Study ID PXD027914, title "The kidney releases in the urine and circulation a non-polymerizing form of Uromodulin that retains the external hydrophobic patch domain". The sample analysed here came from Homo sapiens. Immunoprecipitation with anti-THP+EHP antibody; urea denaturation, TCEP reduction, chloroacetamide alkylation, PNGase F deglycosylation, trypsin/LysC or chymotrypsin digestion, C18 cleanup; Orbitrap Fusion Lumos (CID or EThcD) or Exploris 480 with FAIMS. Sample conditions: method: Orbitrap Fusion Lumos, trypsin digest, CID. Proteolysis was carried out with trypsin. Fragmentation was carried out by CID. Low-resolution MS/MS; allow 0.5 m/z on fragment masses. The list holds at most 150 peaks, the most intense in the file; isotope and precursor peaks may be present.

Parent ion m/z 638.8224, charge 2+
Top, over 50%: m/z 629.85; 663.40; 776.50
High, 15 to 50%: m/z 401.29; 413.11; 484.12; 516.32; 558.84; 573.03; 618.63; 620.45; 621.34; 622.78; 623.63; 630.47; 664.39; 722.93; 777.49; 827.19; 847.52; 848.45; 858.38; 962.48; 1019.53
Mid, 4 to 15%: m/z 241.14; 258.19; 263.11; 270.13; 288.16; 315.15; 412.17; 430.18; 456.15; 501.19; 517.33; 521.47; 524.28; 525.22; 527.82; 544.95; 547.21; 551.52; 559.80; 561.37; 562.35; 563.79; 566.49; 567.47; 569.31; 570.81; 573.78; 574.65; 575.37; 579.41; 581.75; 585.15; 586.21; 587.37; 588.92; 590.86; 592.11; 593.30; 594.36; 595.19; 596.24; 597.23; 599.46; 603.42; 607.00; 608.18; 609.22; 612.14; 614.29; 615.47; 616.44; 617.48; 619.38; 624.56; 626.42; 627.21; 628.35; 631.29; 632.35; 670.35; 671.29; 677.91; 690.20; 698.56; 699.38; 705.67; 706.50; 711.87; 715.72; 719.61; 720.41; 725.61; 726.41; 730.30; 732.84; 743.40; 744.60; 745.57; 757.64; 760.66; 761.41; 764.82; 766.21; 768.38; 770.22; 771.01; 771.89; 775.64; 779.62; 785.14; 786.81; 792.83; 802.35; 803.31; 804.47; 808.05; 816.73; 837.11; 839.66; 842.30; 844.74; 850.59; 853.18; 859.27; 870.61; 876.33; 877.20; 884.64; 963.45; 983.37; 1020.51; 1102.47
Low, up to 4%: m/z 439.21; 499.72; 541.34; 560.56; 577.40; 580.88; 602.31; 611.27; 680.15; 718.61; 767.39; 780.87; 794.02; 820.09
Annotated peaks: 288.16 [y2 +LR]; 401.29 [y3 +L]; 516.32 [y4 +D]; 663.40 [y5 +F]; 776.50 [y6 +L]; 847.52 [y7 +A]; 962.48 [y8 +D]; 1019.53 [y9 +G]; 558.84 [y10++ +P]; 258.19 [b2 +C[Carbamidomethyl]P]; 315.15 [b3 +G]; 430.18 [b4 +D]; 501.19 [b5 +A]; 614.29 [b6 +L]; 876.33 [b8 +FD]; 1102.47 [b10 +LL]; 412.17 [b4-H2O]; 858.38 [b8-H2O]; 629.85 [precursor-H2O++]; 517.33 [y4 13C]; 664.39 [y5 13C]; 777.49 [y6 13C]; 848.45 [y7 13C]; 859.27 [b8-H2O 13C]; 963.45 [y8 13C]; 1020.51 [y9 13C]
What it could be:
1. C[Carbamidomethyl]PGDALFDLLR, 0.99
Modified residues: carbamidomethylation on C1 | Chemical formula: C56H89N15O17S | Calculated mass: 1275.6282 Da | Bond coverage: 10 of 10 | Species: Homo sapiens | Peptide ends: one end was not made by the enzyme